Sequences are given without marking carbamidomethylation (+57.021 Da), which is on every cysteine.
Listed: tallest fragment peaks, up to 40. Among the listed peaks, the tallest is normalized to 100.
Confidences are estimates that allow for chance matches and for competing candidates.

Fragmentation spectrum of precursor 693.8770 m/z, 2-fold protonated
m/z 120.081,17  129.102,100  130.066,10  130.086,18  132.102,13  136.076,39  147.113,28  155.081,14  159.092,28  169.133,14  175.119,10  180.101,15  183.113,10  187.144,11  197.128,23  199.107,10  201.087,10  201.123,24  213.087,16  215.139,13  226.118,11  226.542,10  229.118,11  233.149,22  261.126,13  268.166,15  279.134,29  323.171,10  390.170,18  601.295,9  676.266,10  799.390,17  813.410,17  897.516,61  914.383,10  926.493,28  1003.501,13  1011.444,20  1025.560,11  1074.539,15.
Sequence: KQGDVVEGIVETI
Confidence: good, 90%
PTMs: none
Elemental formula: C60H103N15O22
Theoretical neutral mass: 1385.7402 Da
Error: -0.5 ppm
From protein: (E)-4-hydroxy-3-methyl-but-2-enyl pyrophosphate reductase (Ferpe_1885, H9UEJ1)
Organism: Fervidobacterium pennivorans
Neutral mass: 1385.739 Da
Cleavage: one end was not made by the enzyme
Order taken from the database: K1-G8
Peak identities:
ion	m/z
b9	926.493
y2	233.149
b8	813.410
y2-H2O	215.139
y1	132.102
b10	1025.560

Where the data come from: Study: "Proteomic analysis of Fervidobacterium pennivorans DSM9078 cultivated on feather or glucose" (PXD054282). The sample was taken from Fervidobacterium pennivorans DSM 9078. Sample details: strain: DSM 9078; genome: CP003260. Enzyme: trypsin. MS/MS acquired on Orbitrap Exploris 480.